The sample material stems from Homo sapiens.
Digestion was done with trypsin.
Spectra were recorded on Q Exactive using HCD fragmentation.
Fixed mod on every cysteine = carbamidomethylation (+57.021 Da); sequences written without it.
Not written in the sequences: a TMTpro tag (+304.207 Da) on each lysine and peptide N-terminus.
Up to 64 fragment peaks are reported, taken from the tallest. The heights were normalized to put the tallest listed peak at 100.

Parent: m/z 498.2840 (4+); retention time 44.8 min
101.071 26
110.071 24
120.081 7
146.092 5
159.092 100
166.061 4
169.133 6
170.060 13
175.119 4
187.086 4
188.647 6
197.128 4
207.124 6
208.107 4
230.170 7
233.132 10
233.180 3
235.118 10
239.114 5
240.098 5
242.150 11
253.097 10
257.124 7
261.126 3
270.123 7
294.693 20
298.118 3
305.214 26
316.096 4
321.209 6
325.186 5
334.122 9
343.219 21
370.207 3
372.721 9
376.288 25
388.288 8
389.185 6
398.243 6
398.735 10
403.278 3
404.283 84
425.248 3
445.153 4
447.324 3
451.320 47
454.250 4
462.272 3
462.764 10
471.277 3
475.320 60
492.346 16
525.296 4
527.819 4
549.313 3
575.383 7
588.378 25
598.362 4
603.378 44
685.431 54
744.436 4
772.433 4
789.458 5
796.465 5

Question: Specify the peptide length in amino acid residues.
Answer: The peptide is 11 residues long.

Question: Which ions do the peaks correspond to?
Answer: 101.071 -> imm(Q), 110.071 -> imm(H), 159.092 -> imm(W), 207.124 -> PH-CO internal, 233.132 -> M(ox)I-CO internal, 235.118 -> PH internal, 242.150 -> IQ internal, 257.124 -> QQ internal, 261.126 -> M(ox)I internal, 294.693 -> y2²⁺, 305.214 -> cleaved tag, 334.122 -> WM(ox) internal, 343.219 -> y3²⁺, 370.207 -> IQQ internal, 376.288 -> a1, 389.185 -> M(ox)IQ internal, 398.735 -> y4-NH3²⁺, 404.283 -> b1, 447.324 -> a2, 451.320 -> y1, 462.764 -> y5-NH3²⁺, 471.277 -> y5²⁺, 475.320 -> b2, 527.819 -> y6²⁺, 575.383 -> a3, 588.378 -> y2, 603.378 -> b3, 685.431 -> y3, 772.433 -> b4-NH3, 789.458 -> b4, 796.465 -> y4-NH3

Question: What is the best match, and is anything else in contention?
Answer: VAQWM(ox)IQQPHK - 0.99

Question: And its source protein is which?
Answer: Adenosine kinase (ADK, P55263), residues 89 to 99.

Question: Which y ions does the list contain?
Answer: y1, y2, y3, y5 and y6.

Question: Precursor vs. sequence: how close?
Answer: The calculated m/z comes out at 498.2852, for an error of -2.3 ppm.

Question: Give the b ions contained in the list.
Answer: b1, b2, b3 and b4.